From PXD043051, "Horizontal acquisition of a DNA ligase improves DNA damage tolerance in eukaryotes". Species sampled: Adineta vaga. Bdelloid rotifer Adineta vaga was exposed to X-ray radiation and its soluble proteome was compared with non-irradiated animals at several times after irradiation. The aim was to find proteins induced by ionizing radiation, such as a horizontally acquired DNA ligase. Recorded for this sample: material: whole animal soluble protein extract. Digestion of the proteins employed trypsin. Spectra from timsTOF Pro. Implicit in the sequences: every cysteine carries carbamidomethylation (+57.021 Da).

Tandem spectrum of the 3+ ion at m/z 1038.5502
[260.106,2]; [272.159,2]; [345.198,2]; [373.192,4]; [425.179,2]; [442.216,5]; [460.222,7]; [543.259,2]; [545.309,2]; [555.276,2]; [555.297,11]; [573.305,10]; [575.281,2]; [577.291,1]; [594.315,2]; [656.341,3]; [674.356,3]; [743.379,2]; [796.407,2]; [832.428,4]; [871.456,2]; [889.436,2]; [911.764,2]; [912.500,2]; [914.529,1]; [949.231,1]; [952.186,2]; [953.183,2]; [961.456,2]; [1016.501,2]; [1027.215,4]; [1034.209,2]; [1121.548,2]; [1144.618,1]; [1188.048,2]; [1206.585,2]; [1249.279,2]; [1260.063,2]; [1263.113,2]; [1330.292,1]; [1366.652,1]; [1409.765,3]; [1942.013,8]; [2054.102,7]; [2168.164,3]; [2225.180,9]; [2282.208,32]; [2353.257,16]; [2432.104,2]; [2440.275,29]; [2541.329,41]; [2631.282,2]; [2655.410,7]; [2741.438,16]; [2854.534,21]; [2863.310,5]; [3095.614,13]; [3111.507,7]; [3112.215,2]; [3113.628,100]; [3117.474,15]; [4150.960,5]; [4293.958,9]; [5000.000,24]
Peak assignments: 912.500 = y8; 871.456 = y15²⁺; 1942.013 = y17 +SL; 2168.164 = y19 +IL; 2225.180 = y20 +G; 2282.208 = y21 +G; 2353.257 = y22 +A; 2440.275 = y23 +S; 2541.329 = y24 +T; 2741.438 = y26 +SI; 2854.534 = y27 +L; 952.186 = y27³⁺; 260.106 = b2 +MQ; 373.192 = b3 +L; 460.222 = b4 +S; 573.305 = b5 +I; 674.356 = b6 +T; 832.428 = b8 +SA; 889.436 = b9 +G; 442.216 = b4-H2O; 555.297 = b5-H2O; 656.341 = b6-H2O; 743.379 = b7-H2O; 1121.548 = b22-NH3²⁺; 345.198 = a3; 545.309 = a5; 3113.628 = p
Peptide call: MQLSITSAGGILSLLDENTEKGPVYALHR (0.90)
Calculated mass: 3112.6227 Da; Matched intensity: 70%; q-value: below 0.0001; Order not shown by the fragments: M1-Q2, S13-L14, L15-K21, G22-R29